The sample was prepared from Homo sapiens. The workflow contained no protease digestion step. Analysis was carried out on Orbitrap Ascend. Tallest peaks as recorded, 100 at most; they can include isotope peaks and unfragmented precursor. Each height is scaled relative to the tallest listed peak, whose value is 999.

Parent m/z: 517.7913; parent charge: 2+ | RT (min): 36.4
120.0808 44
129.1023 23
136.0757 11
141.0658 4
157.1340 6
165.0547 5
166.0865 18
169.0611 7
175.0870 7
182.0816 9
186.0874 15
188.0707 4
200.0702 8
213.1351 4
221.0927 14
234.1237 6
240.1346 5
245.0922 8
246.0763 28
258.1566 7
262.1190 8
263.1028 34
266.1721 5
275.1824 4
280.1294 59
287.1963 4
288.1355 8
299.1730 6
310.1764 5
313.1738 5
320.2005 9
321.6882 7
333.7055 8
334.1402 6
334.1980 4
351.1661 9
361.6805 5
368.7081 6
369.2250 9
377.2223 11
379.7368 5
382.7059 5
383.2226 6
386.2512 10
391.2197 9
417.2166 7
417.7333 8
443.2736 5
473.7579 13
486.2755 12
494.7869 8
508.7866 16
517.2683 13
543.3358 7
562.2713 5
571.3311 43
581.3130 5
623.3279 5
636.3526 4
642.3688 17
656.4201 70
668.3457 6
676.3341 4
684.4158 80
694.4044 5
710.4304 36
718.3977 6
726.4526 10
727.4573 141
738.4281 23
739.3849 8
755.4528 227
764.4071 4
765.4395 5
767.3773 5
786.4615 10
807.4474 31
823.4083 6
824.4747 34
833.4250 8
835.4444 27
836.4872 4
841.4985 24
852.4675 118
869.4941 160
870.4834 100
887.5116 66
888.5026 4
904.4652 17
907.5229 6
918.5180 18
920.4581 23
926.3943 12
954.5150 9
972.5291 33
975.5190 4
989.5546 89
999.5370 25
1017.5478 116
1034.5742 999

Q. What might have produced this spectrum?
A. {"RTKGQLANF": "confident"}

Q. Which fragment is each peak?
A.
120.0808: imm(F)
166.0865: y1
213.1351: b4-18^2
258.1566: b2
262.1190: y2-18
263.1028: y2-17
280.1294: y2
299.1730: internal-GQL
333.7055: b6-18^2
334.1402: y3-17
334.1980: b6-17^2
351.1661: y3
369.2250: b3-17
386.2512: b3
443.2736: b4
508.7866: precursor-18^2
543.3358: a5
571.3311: b5
656.4201: a6
684.4158: b6
727.4573: a7
738.4281: b7-17
755.4528: b7
841.4985: a8
852.4675: b8-17
869.4941: b8
1034.5742: precursor

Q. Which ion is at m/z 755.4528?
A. m/z 755.4528 is b7: the first 7 residues (RTKGQLA), charge 1+.

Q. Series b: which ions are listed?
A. b2, b3, b4, b5, b6, b7 and b8.

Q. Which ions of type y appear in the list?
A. y1, y2 and y3.

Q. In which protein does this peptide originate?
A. AMP deaminase 2 (AMPD2, Q01433), residues 528 to 536.